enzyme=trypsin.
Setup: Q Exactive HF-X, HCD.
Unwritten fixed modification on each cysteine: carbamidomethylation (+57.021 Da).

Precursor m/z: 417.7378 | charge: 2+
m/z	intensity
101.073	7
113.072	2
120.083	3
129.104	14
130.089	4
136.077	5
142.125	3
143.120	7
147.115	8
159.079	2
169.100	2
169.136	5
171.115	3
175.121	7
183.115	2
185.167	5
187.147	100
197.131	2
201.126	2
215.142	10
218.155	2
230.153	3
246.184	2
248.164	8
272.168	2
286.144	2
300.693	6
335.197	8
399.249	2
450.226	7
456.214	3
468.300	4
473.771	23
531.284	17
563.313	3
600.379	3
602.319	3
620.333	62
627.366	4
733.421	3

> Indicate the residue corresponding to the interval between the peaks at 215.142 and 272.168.
The gap amounts to 57.026; the matching residue is glycine (G) at residue mass 57.021.

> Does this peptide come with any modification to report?
No modification to report.

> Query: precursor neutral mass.
That works out to 833.461 Da: (m/z − 1.00728) × 2.

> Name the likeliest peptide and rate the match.
TIGIDSTK
Conf.: 0.99

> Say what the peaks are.
147.115 (y1); 248.164 (y2); 335.197 (y3); 450.226 (y4); 563.313 (y5); 620.333 (y6); 733.421 (y7); 215.142 (b2); 272.168 (b3); 129.104 (y1-H2O); 130.089 (y1-NH3); 230.153 (y2-H2O); 602.319 (y6-H2O); 197.131 (b2-H2O); 187.147 (a2); 143.120 (internal IG-CO); 171.115 (internal IG); 286.144 (internal GID)

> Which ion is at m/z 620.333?
The ion y6 accounts for m/z 620.333: the last 6 residues (GIDSTK), charge 1+.